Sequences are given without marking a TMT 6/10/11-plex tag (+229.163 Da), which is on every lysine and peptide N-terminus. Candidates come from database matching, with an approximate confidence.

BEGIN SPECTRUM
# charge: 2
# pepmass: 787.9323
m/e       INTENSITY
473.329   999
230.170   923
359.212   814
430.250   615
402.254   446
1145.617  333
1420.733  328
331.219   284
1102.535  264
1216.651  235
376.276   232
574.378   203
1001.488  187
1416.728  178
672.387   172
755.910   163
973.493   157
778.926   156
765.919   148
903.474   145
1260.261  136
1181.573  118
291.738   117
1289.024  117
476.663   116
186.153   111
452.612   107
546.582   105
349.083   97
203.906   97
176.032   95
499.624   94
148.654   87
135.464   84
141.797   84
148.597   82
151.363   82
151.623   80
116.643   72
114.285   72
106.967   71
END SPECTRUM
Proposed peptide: EAPAGW[Dioxidation]QTPK [0.85]
PTMs: dioxidation on W6 | Theoretical neutral mass: 1573.8506 Da | Intensity explained: 68% | Bond coverage: 5 of 9 | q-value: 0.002 | Protein match: Small ribosomal subunit protein mS38 (AURKAIP1, A0A8C0PYU5) | Residues: 183-192 | Order not shown by the fragments: P3-Q7
Interpreted peaks:
* 230.170 = whole tag
* 331.219 = a1
* 359.212 = b1
* 376.276 = y1
* 402.254 = a2
* 430.250 = b2
* 473.329 = y2
* 574.378 = y3
* 778.926 = p-H2O^2+
* 903.474 = y5-NH3
* 973.493 = a7
* 1001.488 = b7
* 1102.535 = b8
* 1145.617 = y8
* 1181.573 = b9-H2O
* 1216.651 = y9

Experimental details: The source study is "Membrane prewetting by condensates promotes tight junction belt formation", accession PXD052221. The sample is from Canis lupus familiaris. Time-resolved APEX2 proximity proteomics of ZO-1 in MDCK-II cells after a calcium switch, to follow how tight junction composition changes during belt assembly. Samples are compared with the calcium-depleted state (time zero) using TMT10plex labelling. Recorded for this sample: strain: MDCK-II. Peptides were generated by digestion with trypsin. The instrument in this experiment was Orbitrap Fusion Lumos.